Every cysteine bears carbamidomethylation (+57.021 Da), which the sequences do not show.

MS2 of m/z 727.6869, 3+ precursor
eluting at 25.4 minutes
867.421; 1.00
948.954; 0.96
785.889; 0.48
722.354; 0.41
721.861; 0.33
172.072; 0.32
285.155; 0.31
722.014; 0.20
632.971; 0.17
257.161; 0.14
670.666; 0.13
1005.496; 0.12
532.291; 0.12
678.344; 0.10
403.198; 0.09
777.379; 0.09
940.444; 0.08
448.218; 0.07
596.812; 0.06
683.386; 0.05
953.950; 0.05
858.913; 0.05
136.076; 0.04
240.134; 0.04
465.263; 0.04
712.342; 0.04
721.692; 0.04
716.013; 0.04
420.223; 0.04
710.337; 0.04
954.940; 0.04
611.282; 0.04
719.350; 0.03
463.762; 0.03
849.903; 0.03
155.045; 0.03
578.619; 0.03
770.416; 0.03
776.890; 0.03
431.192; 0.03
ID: GNIYYQSYEHRSPSPNIR
Match probability: 0.99
Runners-up: n/a
Modifications: none; Chemical formula: C96H141N29O30; Theoretical neutral mass: 2180.0399 Da; Error: -0.5 ppm; Matched intensity: 91%; Precursor neutral mass: 2180.039 Da; Residues whose order the peaks leave open: G1-N2, P13-R18
Peak assignments: Imm-Y (136.08), b2-17 (155.05), b2 (172.07), a3 (257.16), b3 (285.16), a4 (420.22), b4-17 (431.19), b4 (448.22), y8(2+) (463.76), y9(2+) (532.29), y10(2+) (596.81), b5 (611.28), y15(3+) (632.97), y16(3+) (670.67), y11(2+) (678.34), y6 (683.39), y12(2+) (721.86), precursor-17(3+) (722.01), precursor-17(3+) M+1 (722.35), y7 (770.42), y13-18(2+) (776.89), y13-17(2+) (777.38), y13(2+) (785.89), y14-17(2+) (858.91), y14(2+) (867.42), y15-17(2+) (940.44), y15(2+) (948.95), y16(2+) (1005.50)

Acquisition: The sample: run type: standard. Fragmentation was carried out by HCD. Material: synthetic peptides.